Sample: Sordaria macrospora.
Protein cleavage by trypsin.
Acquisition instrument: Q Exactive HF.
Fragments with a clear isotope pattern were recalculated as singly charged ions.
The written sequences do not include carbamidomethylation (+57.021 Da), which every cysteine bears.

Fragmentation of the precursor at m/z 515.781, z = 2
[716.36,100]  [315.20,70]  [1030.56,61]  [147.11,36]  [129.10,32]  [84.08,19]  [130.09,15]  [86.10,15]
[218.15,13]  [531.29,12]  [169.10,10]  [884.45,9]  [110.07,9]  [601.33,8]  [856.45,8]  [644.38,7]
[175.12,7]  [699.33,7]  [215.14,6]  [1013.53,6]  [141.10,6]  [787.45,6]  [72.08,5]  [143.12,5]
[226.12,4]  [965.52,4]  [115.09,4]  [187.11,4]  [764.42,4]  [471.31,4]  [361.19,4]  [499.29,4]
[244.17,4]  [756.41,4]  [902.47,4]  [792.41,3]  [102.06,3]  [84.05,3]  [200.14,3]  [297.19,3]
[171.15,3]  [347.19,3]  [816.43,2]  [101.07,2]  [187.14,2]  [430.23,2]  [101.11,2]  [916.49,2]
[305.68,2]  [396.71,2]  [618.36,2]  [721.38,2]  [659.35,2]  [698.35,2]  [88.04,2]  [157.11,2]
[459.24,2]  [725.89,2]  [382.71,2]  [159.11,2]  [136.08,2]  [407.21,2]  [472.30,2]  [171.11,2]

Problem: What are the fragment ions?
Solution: [(716.36, "b6"), (315.20, "y3"), (1030.56, "prec"), (147.11, "y1"), (129.10, "y1-H2O"), (84.08, "Imm-K-NH3"), (130.09, "y1-NH3"), (86.10, "Imm-L/I"), (218.15, "y2"), (169.10, "internal-PA"), (884.45, "b8"), (601.33, "b5"), (856.45, "a8"), (699.33, "b6-NH3"), (215.14, "internal-IT"), (141.10, "internal-PA-CO"), (102.06, "Imm-E"), (84.05, "Imm-E-H2O"), (200.14, "y2-H2O"), (297.19, "y3-H2O"), (187.14, "internal-IT-CO"), (430.23, "y4"), (101.11, "Imm-K"), (698.35, "b6-H2O"), (88.04, "Imm-D"), (407.21, "b7²⁺")]

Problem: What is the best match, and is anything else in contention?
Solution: {"RITTEDPAK": "99%"}

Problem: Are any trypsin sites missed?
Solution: The enzyme failed to cut after R1, giving a count of 1.

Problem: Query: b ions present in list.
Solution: b5, b6, b7 and b8.

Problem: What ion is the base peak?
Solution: m/z 716.36: b6, the first 6 residues (RITTED), charge 1+.